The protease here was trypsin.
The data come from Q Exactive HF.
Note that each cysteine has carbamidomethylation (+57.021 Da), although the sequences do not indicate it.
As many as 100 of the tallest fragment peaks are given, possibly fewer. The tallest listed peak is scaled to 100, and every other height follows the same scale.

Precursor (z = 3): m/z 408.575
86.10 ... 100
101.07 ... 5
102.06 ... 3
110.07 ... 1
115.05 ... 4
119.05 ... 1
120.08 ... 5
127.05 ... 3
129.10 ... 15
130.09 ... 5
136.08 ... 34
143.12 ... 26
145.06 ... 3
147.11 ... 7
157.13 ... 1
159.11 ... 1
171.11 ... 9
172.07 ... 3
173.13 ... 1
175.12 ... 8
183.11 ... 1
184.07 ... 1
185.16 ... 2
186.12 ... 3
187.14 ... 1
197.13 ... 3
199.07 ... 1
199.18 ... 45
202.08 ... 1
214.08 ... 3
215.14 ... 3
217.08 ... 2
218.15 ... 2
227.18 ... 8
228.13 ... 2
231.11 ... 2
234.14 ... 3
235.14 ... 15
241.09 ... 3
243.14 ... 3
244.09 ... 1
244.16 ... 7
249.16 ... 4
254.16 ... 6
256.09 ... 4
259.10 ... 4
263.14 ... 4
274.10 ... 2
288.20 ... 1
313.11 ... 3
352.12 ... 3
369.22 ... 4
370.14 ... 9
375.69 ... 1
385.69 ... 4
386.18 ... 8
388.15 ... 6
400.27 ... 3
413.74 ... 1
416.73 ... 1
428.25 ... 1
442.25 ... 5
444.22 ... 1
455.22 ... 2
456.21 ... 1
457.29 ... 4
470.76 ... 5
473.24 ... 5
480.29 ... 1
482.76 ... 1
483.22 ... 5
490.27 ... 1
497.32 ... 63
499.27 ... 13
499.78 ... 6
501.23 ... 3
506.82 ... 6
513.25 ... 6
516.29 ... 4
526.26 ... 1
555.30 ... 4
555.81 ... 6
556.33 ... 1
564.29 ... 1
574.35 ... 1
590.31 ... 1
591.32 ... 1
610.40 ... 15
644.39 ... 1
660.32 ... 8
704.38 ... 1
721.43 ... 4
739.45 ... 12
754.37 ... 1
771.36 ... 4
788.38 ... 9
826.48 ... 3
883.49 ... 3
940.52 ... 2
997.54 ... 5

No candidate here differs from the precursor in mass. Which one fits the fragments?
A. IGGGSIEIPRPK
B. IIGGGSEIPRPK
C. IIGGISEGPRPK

B, IIGGGSEIPRPK. The matched b and y ions number 10 for A, 17 for B and 13 for C.

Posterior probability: 99%
Ion assignments: 86.10 immonium L/I | 497.32 y4 | 199.18 a2 | 143.12 int. IG-CO | 129.10 y1-H2O | 610.40 y5 | 499.27 y10++ | 739.45 y6 | 171.11 int. IG | 227.18 b2 | 244.16 y2 | 147.11 y1 | 254.16 int. PR | 555.81 y11++ | 997.54 y10 | 130.09 y1-NH3 | 442.25 y8++ | 470.76 y9++ | 115.05 int. GG | 259.10 int. GGGS | 256.09 int. GSE-H2O | 721.43 y6-H2O | 249.16 y4++ | 826.48 y7 | 172.07 int. GGG | 102.06 immonium E | 883.49 y8 | 215.14 int. EI-CO | 243.14 int. EI | 400.27 y3 | 127.05 int. GS-H2O | 145.06 int. GS | 274.10 int. GSE | 940.52 y9 | 228.13 int. IGG | 217.08 int. SE | 490.27 y10-H2O++ | 480.29 y4-NH3 | 413.74 y7++ | 199.07 int. SE-H2O | 202.08 int. GGS | 184.07 int. GGS-H2O